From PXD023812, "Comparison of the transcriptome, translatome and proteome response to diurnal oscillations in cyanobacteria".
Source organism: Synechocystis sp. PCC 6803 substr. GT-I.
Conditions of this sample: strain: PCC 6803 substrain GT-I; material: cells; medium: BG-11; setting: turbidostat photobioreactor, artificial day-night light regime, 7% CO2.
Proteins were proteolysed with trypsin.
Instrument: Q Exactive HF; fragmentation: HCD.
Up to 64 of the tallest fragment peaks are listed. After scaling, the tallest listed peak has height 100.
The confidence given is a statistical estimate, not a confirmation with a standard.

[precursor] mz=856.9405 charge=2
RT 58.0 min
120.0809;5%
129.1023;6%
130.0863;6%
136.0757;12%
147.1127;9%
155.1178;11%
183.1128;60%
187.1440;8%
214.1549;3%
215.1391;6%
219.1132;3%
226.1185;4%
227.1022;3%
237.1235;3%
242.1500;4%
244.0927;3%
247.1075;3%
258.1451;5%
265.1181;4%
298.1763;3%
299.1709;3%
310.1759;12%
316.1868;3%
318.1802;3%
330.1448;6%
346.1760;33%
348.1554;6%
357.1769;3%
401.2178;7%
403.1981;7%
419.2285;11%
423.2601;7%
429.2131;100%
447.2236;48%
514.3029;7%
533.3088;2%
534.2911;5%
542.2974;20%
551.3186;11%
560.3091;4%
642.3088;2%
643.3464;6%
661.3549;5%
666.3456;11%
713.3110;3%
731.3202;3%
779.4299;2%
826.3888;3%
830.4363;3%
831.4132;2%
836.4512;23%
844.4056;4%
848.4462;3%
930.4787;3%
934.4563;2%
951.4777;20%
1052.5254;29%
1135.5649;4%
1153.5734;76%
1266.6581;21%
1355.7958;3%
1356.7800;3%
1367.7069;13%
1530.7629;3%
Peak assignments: y1-H2O 129.1023, y1-NH3 130.0863, imm Y 136.0757, y1 147.1127, a2 155.1178, b2 183.1128, TI-CO internal 187.1440, QL-CO internal 214.1549, TI internal 215.1391, YT-CO internal 237.1235, QL internal 242.1500, DQ internal 244.0927, YT-H2O internal 247.1075, YT internal 265.1181, TIT-H2O internal 298.1763, y2 310.1759, TIT internal 316.1868, a3 318.1802, b3 346.1760, LDQ internal 357.1769, a4 419.2285, y3 423.2601, b4-H2O 429.2131, b4 447.2236, y4-H2O 533.3088, y4-NH3 534.2911, b5-H2O 542.2974, y4 551.3186, b5 560.3091, b6-H2O 643.3464, b6 661.3549, y5 666.3456, y6 779.4299, y7 836.4512, b9 934.4563, y8 951.4777, y9 1052.5254, y10-H2O 1135.5649, y10 1153.5734, y11 1266.6581, y12 1367.7069, y13 1530.7629
Candidate sequences:
#1 [Delta:H(2)C(2)]-VGYTITTDGLDQLYK, 0.90
Calculated monoisotopic mass: 1711.8669 Da
Share of listed intensity explained: 88%
Bonds covered: 13 of 14
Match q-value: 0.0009
Protein's organism: Synechocystis sp.
Stretches of unproven order: V1-G2